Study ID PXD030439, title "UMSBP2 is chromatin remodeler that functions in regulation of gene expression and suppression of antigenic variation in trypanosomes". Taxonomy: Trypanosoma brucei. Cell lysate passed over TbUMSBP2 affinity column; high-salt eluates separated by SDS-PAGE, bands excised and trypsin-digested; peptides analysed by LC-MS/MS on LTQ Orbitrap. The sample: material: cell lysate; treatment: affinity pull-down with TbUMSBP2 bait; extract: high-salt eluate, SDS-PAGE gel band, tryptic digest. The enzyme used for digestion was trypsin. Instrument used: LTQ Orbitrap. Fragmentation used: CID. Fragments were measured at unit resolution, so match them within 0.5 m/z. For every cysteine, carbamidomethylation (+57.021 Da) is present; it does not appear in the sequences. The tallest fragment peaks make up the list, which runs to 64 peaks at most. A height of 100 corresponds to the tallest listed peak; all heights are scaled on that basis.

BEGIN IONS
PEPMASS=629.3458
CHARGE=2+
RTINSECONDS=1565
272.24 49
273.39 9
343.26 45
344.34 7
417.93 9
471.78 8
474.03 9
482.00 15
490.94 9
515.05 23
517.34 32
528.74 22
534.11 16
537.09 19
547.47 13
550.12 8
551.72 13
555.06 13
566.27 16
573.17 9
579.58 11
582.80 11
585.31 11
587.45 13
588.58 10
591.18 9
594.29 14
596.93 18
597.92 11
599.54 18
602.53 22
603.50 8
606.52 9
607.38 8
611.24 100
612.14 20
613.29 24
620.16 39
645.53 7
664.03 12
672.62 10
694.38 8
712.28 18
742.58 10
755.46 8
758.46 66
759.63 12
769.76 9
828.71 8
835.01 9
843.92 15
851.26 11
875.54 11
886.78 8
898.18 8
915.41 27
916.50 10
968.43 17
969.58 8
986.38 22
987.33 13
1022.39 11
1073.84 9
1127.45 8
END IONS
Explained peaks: y2 or b3 (272.24) | y3 (343.26) | y5 (517.34) | precursor-H2O++ (620.16) | y6 (645.53) | y7 (758.46) | y7 M+1 (759.63)
Candidate: LASDILQSSAPR 99%
Chemical formula: C53H92N16O19
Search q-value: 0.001
Protein match: Uncharacterized protein (Tb03.27C5.780, Q57ZJ7)
Residues: 212-223
Neutral mass: 1256.677 Da
Order taken from the database: L1-I5, A10-R12